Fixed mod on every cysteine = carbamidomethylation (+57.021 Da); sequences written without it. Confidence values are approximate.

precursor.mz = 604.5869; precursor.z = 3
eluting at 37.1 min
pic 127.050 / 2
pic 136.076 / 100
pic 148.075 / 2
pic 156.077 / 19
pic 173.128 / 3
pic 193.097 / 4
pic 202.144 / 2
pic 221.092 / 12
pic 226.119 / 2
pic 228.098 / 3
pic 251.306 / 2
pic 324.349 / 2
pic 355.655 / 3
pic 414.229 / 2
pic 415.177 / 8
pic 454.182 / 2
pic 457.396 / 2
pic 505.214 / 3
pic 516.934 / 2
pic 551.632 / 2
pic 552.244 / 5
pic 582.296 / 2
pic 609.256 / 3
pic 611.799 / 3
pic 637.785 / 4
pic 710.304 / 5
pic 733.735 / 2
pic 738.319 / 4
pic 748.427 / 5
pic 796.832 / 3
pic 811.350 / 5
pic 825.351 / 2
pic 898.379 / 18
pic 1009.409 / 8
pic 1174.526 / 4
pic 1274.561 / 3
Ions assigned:
y1 +H 156.077
y3 +CV 415.177
y5 +GH 609.256
y6 +T 710.304
y6++ 355.655
y7 +T 811.350
y8 +S 898.379
y11 +TFQ 1274.561
y11++ 637.785
y14++ +GGS 738.319
b2 +YG 221.092
y9-NH3 1009.409
y9-NH3++ 505.214
a2 193.097
immonium Y 136.076
Possible identities:
- YGDGGSTFQSTTGHCVH as its M+1 isotope (90%)
Modifications: only the fixed ones
Molecular formula: C75H107N23O28S
Observed mass: 1810.739 Da (M+1 peak)
Order not fixed by the main ion series: Y1-G2, G4-S6, T7-Q9, G13-H14, C15-V16

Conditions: Species of origin: Homo sapiens. The sample: strain: HCA2-hTert; material: primary fibroblasts; genotype: ATG7 knockout; treatment: heavy SILAC labeling (13C6 Arg, 13C6 Lys); time: 6 days of labeling; medium: SILAC MEM with 15% dialyzed FBS; setting: confluent quiescent culture. The fragmentation method was HCD.